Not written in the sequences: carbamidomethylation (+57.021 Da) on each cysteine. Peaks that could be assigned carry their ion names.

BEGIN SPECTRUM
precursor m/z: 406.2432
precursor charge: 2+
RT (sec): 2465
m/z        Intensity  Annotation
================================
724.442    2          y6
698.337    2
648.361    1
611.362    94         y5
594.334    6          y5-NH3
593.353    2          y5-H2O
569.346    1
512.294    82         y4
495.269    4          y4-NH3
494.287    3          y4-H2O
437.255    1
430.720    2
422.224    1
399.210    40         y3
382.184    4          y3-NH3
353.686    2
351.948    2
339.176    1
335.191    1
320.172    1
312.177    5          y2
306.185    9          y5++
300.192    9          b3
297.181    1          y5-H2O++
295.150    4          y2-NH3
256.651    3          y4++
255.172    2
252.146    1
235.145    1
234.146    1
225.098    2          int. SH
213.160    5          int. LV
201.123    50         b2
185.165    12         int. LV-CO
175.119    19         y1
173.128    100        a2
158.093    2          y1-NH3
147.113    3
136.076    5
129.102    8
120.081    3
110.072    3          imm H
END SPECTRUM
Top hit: SLVLSHR, 99%
Molecular formula: C35H62N12O10
Monoisotopic mass: 810.4712 Da
Precursor mass error: +0.8 ppm
Share of listed intensity explained: 92%
Protein match: Small ribosomal subunit protein mS29 (RSM23, Q01163)
Taxon: Saccharomyces cerevisiae
Precursor neutral mass: 810.472 Da
Order taken from the database: none

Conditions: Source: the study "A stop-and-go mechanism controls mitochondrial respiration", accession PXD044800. organism=Saccharomyces cerevisiae. Conditions of this sample: material: mitochondria. The peptides result from digestion with trypsin. Mass spectrometer: Orbitrap Exploris 480.